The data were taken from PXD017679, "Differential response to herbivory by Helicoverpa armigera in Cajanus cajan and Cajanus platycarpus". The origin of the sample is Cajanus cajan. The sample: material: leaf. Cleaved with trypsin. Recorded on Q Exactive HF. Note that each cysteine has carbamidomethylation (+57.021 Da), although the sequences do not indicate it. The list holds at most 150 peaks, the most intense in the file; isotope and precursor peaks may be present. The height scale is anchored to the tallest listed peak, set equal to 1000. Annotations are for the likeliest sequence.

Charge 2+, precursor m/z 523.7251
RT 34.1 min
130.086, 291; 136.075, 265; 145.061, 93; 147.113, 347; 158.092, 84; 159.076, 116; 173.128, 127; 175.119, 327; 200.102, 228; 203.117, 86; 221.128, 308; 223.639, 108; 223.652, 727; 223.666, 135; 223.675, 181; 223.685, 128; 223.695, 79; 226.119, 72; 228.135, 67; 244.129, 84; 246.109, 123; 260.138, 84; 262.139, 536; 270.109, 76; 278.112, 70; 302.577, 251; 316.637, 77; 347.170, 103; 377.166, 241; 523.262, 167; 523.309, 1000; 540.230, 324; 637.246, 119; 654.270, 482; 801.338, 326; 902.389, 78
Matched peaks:
- y(1), 147.113
- y(2), 262.139
- y(3), 377.166
- y(4), 540.230
- y(5), 654.270
- y(6), 801.338
- y(7), 902.389
- b(2), 145.061
- b(3), 246.109
- y(1)-NH3, 130.086
- y(2)-H2O, 244.129
- y(5)-NH3, 637.246
- internal GT, 159.076
- internal NY, 278.112
- Y immonium, 136.075
Interpretation: SGTFNYDDK - 99%
Mods: none; Formula: C45H63N11O18; Theoretical neutral mass: 1045.4353 Da; Mass error: +0.4 ppm; Intensity explained: 44%; Backbone bonds with an ion: 7 of 8; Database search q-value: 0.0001; Source protein: UPF0548 protein At2g17695 family (KK1_001232, A0A151SJR5); Protein positions: 21-29; Order not fixed by the main ion series: S1-G2